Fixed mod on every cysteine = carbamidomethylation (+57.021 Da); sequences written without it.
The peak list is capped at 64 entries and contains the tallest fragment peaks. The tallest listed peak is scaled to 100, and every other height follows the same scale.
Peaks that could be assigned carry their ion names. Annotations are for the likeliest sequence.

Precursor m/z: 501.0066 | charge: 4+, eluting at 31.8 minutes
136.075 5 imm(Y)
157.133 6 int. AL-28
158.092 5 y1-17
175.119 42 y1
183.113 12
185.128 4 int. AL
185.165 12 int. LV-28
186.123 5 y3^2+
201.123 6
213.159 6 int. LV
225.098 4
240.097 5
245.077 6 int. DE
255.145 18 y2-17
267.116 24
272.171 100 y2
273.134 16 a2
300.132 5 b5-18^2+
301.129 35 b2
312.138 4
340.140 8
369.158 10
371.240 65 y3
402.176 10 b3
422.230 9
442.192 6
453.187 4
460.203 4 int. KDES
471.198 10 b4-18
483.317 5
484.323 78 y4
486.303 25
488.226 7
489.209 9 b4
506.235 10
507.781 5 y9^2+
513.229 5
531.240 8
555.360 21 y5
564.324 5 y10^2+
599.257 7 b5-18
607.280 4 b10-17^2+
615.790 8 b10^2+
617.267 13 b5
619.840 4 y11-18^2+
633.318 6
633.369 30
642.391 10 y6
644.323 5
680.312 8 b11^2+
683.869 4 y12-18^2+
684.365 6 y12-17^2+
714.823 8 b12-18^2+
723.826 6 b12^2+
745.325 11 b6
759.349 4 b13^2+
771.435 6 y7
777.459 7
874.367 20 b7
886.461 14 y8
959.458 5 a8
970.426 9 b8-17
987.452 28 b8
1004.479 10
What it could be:
* HYTSQQELKDESALVPR (prob. 99%)
Modified residues: none
Monoisotopic mass: 1999.9963 Da
Precursor error: +0.5 ppm
Bond coverage: 15 of 16
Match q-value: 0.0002
Protein match: Disks large-associated protein 1 (Dlgap1, Q9D415)
Residues whose order the peaks leave open: H1-Y2

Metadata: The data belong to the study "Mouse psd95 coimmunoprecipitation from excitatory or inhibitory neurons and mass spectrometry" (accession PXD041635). Material from Mus musculus was analysed. The study identifies PSD95-associated proteins in excitatory versus inhibitory neurons of mouse brain. A Cre-dependent PSD95-GFP knock-in was expressed in CaMKII-positive excitatory or vGAT-positive inhibitory neurons, and PSD95 complexes were pulled down with a GFP nanobody for proteomic analysis. Experimental condition: genotype: PSD95-GFP knock-in, Cre in CaMKII excitatory neurons; neuron type: excitatory; extract: GFP nanobody pull-down of PSD95 complexes. Digestion: trypsin. The instrument was LTQ, and the fragmentation method was HCD.